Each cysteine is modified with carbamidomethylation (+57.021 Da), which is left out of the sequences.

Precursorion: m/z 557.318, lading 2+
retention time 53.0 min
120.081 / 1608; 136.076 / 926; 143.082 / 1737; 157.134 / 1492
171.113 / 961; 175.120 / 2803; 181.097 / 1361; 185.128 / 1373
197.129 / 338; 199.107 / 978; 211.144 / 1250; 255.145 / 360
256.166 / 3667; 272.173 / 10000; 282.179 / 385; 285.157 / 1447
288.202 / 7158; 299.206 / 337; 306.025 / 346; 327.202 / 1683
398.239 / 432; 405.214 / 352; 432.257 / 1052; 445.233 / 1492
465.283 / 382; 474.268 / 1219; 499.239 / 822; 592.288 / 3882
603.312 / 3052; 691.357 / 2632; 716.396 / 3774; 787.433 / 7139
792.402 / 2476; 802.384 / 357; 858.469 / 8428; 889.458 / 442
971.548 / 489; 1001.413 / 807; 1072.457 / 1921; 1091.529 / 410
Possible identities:
1. AAIAAIEADLR (firm, 99%)
Modified residues: none | Calculated mass: 1112.6190 Da | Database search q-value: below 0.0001 | Protein's organism: Brucella abortus | Measured neutral mass: 1112.621 Da | Residues whose order the peaks leave open: A8-D9
Fragment ions:
m/z 175.120: y1
m/z 288.202: y2
m/z 474.268: y4
m/z 603.312: y5
m/z 716.396: y6
m/z 787.433: y7
m/z 858.469: y8
m/z 971.548: y9
m/z 143.082: b2
m/z 256.166: b3
m/z 327.202: b4
m/z 398.239: b5
m/z 299.206: a4
m/z 157.134: AI-CO internal
m/z 185.128: AI internal

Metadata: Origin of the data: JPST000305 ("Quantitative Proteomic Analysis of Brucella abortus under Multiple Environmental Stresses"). Sample source (organism): Brucella abortus. Recorded for this sample: strain: 104-M; material: cells. Protease for the digest: trypsin. Acquisition instrument: Q Exactive.